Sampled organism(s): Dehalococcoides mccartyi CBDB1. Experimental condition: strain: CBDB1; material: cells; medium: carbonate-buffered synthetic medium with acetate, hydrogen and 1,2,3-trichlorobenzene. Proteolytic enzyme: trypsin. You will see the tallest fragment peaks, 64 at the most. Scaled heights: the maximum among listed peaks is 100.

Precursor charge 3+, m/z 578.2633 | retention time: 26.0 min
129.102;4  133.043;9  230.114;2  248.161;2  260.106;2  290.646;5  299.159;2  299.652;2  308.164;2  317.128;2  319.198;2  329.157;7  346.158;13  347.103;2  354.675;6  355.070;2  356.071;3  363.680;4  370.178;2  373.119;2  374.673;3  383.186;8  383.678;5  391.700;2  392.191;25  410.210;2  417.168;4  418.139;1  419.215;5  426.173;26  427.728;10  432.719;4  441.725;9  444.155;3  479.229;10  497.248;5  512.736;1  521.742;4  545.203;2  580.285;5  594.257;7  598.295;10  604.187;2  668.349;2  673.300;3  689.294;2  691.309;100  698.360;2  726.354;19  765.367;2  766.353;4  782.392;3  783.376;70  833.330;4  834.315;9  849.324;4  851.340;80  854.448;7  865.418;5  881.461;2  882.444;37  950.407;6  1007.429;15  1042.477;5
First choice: N[+0.9840]GRPATQGVC[+57.0215]PDC[+57.0215]ATK, probability 95%
Formula: C68H113N23O26S2 | Precursor error: +0.7 ppm | From protein: DUF5679 domain-containing protein (C1G86_1334, A0A142VBG2) | Location: 24-39 | Precursor neutral mass: 1731.768 Da
Fragment matches: 129.102 y1-18 | 133.043 C(cam) immonium | 230.114 int. TQ | 248.161 y2 | 260.106 int. VC[+57.0215] | 290.646 b6-18^2 | 299.652 b6^2 | 317.128 int. GVC[+57.0215] | 319.198 y3 | 329.157 b3 | 346.158 y6^2 | 347.103 int. DC[+57.0215]A | 354.675 b7-18^2 | 363.680 b7^2 | 373.119 int. C[+57.0215]PD | 383.186 b8-18^2 | 383.678 b8-17^2 | 392.191 b8^2 | 417.168 y7-18^2 | 426.173 y7^2 | 432.719 b9-18^2 | 441.725 b9^2 | 444.155 int. PDC[+57.0215]A | 479.229 y4 | 497.248 b5 | 512.736 b10-18^2 | 521.742 b10^2 | 545.203 int. PDC[+57.0215]AT | 580.285 b6-18 | 594.257 y5 | 598.295 b6 | 673.300 y6-18 | 691.309 y6 | 698.360 a7 | 726.354 b7 | 765.367 b8-18 | 766.353 b8-17 | 783.376 b8 | 833.330 y7-18 | 834.315 y7-17 | 851.340 y7 | 854.448 a9 | 865.418 b9-17 | 882.444 b9 | 950.407 y8 | 1007.429 y9 | 1042.477 b10